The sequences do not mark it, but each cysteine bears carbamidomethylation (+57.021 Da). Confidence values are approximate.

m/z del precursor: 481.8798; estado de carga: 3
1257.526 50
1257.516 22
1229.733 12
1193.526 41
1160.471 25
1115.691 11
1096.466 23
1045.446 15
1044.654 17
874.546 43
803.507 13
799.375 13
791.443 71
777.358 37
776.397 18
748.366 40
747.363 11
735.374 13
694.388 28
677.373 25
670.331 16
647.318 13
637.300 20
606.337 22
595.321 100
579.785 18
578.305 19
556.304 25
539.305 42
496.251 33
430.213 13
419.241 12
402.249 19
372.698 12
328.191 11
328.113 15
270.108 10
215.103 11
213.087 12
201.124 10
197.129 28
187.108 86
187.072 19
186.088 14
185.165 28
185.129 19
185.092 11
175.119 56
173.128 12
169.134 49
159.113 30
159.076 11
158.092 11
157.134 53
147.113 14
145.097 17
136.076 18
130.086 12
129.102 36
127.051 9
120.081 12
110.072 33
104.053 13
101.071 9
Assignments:
m/z 175.119: y1 +R
m/z 670.331: y5
m/z 799.375: y6 +E
m/z 1045.446: y8 +DM
m/z 1160.471: y9 +D
m/z 1257.526: y10 +P
m/z 187.108: b2 +VS
m/z 158.092: y1-NH3
m/z 606.337: y5-CH4SO
m/z 735.374: y6-CH4SO
m/z 1193.526: y10-CH4SO
m/z 159.113: a2
m/z 328.113: int PDD
m/z 104.053: imm(M)
m/z 136.076: imm(Y)
Call: VSPDDMEGM[Oxidation]YKR
Estimated probability: 99%
Share of listed intensity explained: 27% | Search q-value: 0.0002 | From protein: 60S ribosomal protein L5, putative (Tb09.244.2730, Q38CY8) | Species: Trypanosoma brucei | Measured neutral mass: 1442.618 Da | Order taken from the database: V1-S2, D5-M6, G8-K11

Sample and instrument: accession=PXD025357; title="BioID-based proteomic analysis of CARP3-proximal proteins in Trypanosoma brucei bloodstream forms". Species: Trypanosoma brucei. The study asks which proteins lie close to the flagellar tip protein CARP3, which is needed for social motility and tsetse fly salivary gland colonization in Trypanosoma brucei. Recorded for this sample: material: cells; time: bloodstream form. The digesting enzyme was trypsin. The instrument used was Q Exactive. Charge deconvolution was applied to those fragments whose charge was readable.